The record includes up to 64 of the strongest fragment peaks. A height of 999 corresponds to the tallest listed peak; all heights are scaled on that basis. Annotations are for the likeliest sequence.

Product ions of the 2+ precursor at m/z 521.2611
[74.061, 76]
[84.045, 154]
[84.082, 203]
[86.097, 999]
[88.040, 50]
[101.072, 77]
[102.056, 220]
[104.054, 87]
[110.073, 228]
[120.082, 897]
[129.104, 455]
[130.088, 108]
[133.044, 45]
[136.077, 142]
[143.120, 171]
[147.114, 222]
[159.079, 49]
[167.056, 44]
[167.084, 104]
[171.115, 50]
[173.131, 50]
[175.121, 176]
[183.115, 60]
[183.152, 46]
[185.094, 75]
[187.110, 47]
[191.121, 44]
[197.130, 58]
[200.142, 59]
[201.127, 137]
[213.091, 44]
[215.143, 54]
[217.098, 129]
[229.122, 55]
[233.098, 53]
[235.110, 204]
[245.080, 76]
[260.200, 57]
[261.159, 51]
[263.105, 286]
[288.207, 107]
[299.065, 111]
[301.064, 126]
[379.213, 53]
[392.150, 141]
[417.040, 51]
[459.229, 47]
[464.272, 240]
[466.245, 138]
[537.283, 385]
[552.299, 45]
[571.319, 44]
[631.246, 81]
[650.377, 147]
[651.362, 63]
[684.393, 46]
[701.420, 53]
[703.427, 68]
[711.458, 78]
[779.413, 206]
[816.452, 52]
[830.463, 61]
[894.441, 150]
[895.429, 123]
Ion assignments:
175.121  y_1 +R
379.213  y_3 +GF
466.245  y_4 +S
537.283  y_5 +A
779.413  y_7 +EI
894.441  y_8 +D
263.105  b_2 +FD
392.150  b_3 +E
235.110  a_2
159.079  internal AS
245.080  internal DE
84.045  Imm-E-H2O
86.097  Imm-L/I
88.040  Imm-D
102.056  Imm-E
120.082  Imm-F
Potential peptides:
* FDEIASGFR (prob. 99%)
Theoretical neutral mass: 1040.4927 Da
Bonds covered: 7 of 8
From protein: Solute carrier family 2, facilitated glucose transporter member 1 (SLC2A1, P11166)
Residues whose order the peaks leave open: G7-F8

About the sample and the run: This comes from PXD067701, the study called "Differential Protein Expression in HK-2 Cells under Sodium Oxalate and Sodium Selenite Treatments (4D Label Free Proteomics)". The sample derives from Homo sapiens. The digesting enzyme was trypsin. MS instrument: Q Exactive | fragmentation: HCD.